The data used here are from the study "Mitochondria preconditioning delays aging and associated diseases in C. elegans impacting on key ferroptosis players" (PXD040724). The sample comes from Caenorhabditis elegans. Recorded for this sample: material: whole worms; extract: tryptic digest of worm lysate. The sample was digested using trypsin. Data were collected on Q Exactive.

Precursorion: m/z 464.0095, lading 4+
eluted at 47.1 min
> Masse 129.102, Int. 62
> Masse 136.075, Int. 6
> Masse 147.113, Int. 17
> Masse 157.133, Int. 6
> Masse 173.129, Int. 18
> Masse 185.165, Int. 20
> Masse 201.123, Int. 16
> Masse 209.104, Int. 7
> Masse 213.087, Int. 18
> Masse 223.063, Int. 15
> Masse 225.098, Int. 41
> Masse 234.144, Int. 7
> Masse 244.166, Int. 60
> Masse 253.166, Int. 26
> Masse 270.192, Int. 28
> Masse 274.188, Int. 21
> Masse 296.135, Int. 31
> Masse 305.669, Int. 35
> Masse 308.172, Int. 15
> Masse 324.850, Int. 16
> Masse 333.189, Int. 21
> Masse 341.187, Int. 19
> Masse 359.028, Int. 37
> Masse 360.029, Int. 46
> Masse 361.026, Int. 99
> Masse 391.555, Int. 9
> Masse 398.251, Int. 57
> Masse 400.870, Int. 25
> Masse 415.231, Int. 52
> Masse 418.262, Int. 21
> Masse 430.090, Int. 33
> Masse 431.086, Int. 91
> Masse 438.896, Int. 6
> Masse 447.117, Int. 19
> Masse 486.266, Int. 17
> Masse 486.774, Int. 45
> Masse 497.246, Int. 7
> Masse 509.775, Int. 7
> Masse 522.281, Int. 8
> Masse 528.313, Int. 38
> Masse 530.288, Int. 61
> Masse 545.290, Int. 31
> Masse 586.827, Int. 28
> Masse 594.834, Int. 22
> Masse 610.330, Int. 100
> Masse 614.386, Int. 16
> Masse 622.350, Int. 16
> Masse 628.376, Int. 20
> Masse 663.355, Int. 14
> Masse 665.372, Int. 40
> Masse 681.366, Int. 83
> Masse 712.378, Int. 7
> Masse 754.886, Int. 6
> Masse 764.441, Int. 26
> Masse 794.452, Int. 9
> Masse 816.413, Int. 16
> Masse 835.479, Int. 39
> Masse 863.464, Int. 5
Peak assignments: 129.102: y1-H2O, 147.113: y1, 173.129: int. LS-CO, 201.123: int. LS, 209.104: int. HA, 213.087: int. PD, 225.098: int. SH, 244.166: y2, 253.166: b2-NH3, 270.192: b2, 296.135: int. SHA, 305.669: b5++, 308.172: int. HAV, 324.850: y9+++, 333.189: y6++, 341.187: b6++, 391.555: y11+++, 398.251: b3, 415.231: y4, 486.774: y9++, 497.246: int. RQPD, 509.775: b9++, 528.313: y5, 530.288: y10++, 545.290: b10++, 586.827: y11++, 610.330: b5, 622.350: y12++, 663.355: b12++, 665.372: y6, 681.366: b6, 764.441: y7, 794.452: b7, 835.479: y8, 863.464: b8-H2O
Best hit: LRQPDALSHAVHIGNPK, probability 99%
Formula: C81H133N27O23
Theoretical neutral mass: 1852.0068 Da
Species: Caenorhabditis elegans
Order taken from the database: L1-R2, P4-D5, G14-N15